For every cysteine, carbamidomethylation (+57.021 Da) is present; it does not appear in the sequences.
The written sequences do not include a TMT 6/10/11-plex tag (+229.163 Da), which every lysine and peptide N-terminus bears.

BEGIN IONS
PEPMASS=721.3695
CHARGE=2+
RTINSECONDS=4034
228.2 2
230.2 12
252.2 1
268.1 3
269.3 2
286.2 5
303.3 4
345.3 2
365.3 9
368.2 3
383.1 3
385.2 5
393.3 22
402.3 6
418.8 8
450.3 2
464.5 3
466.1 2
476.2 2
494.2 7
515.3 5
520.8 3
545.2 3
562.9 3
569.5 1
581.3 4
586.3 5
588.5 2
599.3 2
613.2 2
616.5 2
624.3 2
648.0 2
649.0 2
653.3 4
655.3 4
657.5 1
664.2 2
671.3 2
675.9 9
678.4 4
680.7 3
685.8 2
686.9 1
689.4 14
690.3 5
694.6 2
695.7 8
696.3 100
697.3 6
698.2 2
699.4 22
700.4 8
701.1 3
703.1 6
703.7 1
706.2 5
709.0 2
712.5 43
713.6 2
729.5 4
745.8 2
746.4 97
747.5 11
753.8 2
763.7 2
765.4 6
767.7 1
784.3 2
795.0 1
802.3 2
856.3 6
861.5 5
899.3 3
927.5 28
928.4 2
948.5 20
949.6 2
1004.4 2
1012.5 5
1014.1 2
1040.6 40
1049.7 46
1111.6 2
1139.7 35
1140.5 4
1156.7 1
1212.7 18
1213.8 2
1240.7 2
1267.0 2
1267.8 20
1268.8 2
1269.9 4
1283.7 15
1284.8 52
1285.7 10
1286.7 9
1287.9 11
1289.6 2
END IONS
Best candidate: YTSDCALVQR (prob. 99%)
Monoisotopic mass: 1440.7234 Da
Precursor mass error: +0.7 ppm
Matched intensity: 62%
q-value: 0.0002
Measured neutral mass: 1440.724 Da
Order not shown by the fragments: none
Ion assignments: y2-NH3 (286.2), y2 (303.3), a1 (365.3), y3-NH3 (385.2), b1 (393.3), y3 (402.3), b2 (494.2), y4 (515.3), b3 (581.3), y5 (586.3), b4-H2O (678.4), b4 (696.3), b4+i (697.3), precursor-H2O^2 (712.5), y6-NH3 (729.5), y6 (746.4), y6+i (747.5), b5 (856.3), y7 (861.5), b6 (927.5), b6+i (928.4), y8 (948.5), y8+i (949.6), a7 (1012.5), b7 (1040.6), y9 (1049.7), b8 (1139.7), b9 (1267.8), b9+i (1268.8)

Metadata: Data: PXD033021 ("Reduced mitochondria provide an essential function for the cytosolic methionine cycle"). Sample origin: Paratrimastix pyriformis. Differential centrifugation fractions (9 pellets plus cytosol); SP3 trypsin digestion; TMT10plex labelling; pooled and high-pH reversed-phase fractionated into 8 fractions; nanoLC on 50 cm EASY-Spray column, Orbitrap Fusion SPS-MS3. Recorded for this sample: material: cells; tmt channels: differential centrifugation subcellular fractions (LOPIT). The peptides result from digestion with trypsin. Recorded with CID fragmentation (instrument: Orbitrap Fusion). Expect fragment mass errors of up to 0.5 m/z.